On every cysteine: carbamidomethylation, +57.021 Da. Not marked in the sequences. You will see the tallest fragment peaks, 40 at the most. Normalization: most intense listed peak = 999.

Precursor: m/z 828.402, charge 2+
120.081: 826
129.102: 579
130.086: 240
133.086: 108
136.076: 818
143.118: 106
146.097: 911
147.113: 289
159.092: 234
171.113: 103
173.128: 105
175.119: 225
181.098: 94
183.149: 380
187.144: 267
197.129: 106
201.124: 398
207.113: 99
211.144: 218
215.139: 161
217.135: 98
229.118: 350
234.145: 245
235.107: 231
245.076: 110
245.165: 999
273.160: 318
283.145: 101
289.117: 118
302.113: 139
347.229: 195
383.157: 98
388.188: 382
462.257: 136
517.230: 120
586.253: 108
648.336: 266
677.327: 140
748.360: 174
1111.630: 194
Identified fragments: 120.081 is imm(F); 129.102 is y1-18; 130.086 is y1-17; 136.076 is imm(Y); 143.118 is AV-28 internal; 147.113 is y1; 159.092 is imm(W); 171.113 is AV internal; 173.128 is LS-28 internal; 201.124 is LS internal; 207.113 is AY-28 internal; 229.118 is DL internal; 234.145 is y2; 235.107 is AY internal; 245.076 is DE internal; 245.165 is a2; 273.160 is b2; 302.113 is WD internal; 347.229 is y3; 388.188 is b3; 462.257 is y4; 517.230 is b4; 586.253 is b5-18; 648.336 is y5
Sequences that fit:
  (+26)-VFDESAYAVWDLSK [90%]
Mods: an acetaldehyde adduct on the N-terminus
Calculated mass: 1654.7879 Da
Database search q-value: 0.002
Protein match: Signal peptidase I (TDE_2219, Q73KJ9)
Order not shown by the fragments: V1-F2, S5-V9

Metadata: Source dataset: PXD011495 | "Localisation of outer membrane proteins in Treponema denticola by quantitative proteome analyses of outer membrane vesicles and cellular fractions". The biological source of the sample is Treponema denticola ATCC 35405. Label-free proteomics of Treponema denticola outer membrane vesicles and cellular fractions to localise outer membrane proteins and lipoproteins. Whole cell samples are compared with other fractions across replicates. Experimental condition: strain: ATCC 35405. Cleaved with trypsin. Instrument = Q Exactive; fragmentation = HCD.